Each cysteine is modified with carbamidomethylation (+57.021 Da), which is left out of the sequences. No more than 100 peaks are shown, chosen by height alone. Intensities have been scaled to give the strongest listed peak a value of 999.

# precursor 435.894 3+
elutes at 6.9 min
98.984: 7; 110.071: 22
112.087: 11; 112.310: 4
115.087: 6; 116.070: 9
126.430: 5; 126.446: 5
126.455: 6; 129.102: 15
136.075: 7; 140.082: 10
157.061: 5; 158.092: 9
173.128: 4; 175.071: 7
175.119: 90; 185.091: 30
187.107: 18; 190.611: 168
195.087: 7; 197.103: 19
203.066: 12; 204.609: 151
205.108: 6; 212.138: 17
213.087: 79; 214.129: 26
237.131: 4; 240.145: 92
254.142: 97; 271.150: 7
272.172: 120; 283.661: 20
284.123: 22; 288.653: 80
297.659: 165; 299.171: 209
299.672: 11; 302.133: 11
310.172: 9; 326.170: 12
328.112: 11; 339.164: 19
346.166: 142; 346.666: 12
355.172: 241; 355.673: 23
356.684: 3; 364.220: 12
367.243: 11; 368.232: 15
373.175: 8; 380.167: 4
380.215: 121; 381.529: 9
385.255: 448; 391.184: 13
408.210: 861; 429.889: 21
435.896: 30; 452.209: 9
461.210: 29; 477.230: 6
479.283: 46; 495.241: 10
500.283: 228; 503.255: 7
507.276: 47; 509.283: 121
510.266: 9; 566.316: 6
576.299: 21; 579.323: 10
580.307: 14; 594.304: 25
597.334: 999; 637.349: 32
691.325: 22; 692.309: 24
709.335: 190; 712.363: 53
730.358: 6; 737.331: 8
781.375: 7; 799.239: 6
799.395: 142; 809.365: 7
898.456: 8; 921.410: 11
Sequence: GRGHVSDPDLPR (prob. 0.99)
Molecular formula: C54H88N20O18; Calculated mass: 1304.6585 Da; Backbone bonds with an ion: 10 of 11; Protein match: Calcium permease (SMACR_04124, A0A8S8ZGD2); Protein's organism: Sordaria macrospora; Measured neutral mass: 1304.660 Da; Order not shown by the fragments: G1-R2
Peak assignments: 175.119 y1, 272.172 y2, 385.255 y3, 500.283 y4, 597.334 y5, 299.171 y5++, 712.363 y6, 356.684 y6++, 799.395 y7, 898.456 y8, 214.129 b2, 271.150 b3, 408.210 b4, 204.609 b4++, 507.276 b5, 254.142 b5++, 594.304 b6, 297.659 b6++, 709.335 b7, 355.172 b7++, 921.410 b9, 461.210 b9++, 158.092 y1-NH3, 367.243 y3-H2O, 368.232 y3-NH3, 579.323 y5-H2O, 580.307 y5-NH3, 781.375 y7-H2O, 197.103 b2-NH3, 391.184 b4-NH3, 576.299 b6-H2O, 288.653 b6-H2O++, 691.325 b7-H2O, 692.309 b7-NH3, 346.166 b7-H2O++, 452.209 b9-H2O++, 380.215 a4, 479.283 a5, 566.316 a6, 429.889 p-H2O+++, 435.896 p+++, 175.071 int(SD-CO), 185.091 int(DP-CO), 187.107 int(VS), 195.087 int(GH), 203.066 int(SD), 213.087 int(DP), 284.123 int(VSD-H2O), 302.133 int(VSD), 326.170 int(PDL), 328.112 int(DPD), 110.071 imm. H, 112.087 imm. R-NH3, 205.108 b4++ M+1, 299.672 y5++ M+1, 346.666 b7-H2O++ M+1, 355.673 b7++ M+1

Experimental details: The sample was prepared from Sordaria macrospora. The sample: strain: R19027 (wild type); genotype: wild type; genome: PRJNA391581; material: mycelium; time: 7 days; medium: BMM liquid medium; method: trypsin digestion, pH 8. Peptides were generated by digestion with trypsin.